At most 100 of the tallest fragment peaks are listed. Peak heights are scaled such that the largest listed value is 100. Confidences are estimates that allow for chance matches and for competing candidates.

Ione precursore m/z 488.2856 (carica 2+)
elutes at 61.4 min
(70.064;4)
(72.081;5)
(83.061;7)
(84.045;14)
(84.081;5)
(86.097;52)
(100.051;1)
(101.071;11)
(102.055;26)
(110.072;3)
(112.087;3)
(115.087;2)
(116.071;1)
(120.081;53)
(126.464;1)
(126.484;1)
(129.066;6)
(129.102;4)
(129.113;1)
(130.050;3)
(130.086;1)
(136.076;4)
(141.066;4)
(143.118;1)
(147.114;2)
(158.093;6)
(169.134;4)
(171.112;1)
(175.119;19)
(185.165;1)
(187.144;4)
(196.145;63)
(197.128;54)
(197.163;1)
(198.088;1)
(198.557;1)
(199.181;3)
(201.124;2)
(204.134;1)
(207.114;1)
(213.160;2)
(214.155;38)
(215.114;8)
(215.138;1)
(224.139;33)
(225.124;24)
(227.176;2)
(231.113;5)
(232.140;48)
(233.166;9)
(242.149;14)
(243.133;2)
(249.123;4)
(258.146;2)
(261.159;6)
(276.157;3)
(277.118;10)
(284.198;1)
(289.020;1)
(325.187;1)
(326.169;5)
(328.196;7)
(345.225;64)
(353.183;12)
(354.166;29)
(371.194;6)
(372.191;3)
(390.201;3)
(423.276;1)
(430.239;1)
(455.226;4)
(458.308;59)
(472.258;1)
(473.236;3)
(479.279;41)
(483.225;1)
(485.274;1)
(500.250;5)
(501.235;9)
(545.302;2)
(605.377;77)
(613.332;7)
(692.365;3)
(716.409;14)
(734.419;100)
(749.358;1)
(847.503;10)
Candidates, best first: {"QLEFLLGR": "secure"}
Modified residues: none | Chemical formula: C45H74N12O12 | Calculated monoisotopic mass: 974.5549 Da | Precursor error: +1.8 ppm | Observed mass: 974.557 Da | Order taken from the database: none
Ion assignments:
84.05 immonium E-H2O
86.10 immonium L/I
101.07 a1+
102.06 immonium E
112.09 immonium R-NH3
120.08 immonium F
129.11 immonium R
143.12 internal LG-CO
158.09 y1-NH3+
171.11 internal LG
175.12 y1+
199.18 internal LL-CO
214.16 a2+
215.11 y2-NH3+
215.14 internal LE-CO
224.14 b2-H2O+
225.12 b2-NH3+
227.18 internal LL
232.14 y2+
233.17 internal FL-CO
242.15 b2+
243.13 internal LE
249.12 internal EF-CO
261.16 internal FL
277.12 internal EF
284.20 internal LLG
328.20 y3-NH3+
345.23 y3+
353.18 b3-H2O+
354.17 b3-NH3+
371.19 b3+
372.19 internal LEF-H2O
390.20 internal LEF
458.31 y4+
479.28 prec-H2O++
500.25 b4-H2O+
501.24 b4-NH3+
605.38 y5+
613.33 b5-H2O+
716.41 y6-H2O+
734.42 y6+
847.50 y7+

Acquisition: The sample was prepared from Sordaria macrospora. The sample: strain: R19027 (wild type); genotype: wild type; genome: PRJNA391581; material: mycelium; time: 7 days; medium: BMM liquid medium; method: trypsin digestion, pH 8. The proteins underwent trypsin digestion.